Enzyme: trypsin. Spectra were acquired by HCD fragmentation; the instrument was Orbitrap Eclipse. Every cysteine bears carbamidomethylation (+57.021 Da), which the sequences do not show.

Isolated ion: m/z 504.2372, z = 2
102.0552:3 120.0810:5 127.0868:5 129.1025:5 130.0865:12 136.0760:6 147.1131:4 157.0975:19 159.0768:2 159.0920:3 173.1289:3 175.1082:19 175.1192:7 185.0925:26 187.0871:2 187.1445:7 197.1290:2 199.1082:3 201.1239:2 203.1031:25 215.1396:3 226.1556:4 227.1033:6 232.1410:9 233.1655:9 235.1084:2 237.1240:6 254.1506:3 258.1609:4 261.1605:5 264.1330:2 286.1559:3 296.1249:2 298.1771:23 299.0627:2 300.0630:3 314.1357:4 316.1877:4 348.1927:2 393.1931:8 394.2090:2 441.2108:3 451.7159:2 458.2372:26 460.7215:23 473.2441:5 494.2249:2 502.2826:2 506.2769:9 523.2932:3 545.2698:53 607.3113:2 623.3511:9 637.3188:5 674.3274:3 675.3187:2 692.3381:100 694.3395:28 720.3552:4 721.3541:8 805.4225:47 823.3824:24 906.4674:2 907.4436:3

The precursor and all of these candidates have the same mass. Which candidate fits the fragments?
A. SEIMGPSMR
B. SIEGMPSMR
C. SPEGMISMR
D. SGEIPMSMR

Pick C, SPEGMISMR. The counts of b and y ions that match are 3 for A, 4 for B, 9 for C and 3 for D.

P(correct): 99%
Fragment matches:
102.0552  immonium E
157.0975  a2
175.1192  y1
185.0925  b2
296.1249  b3-H2O
314.1357  b3
393.1931  y3
451.7159  y8-H2O++
460.7215  y8++
506.2769  y4
637.3188  y5
694.3395  y6
823.3824  y7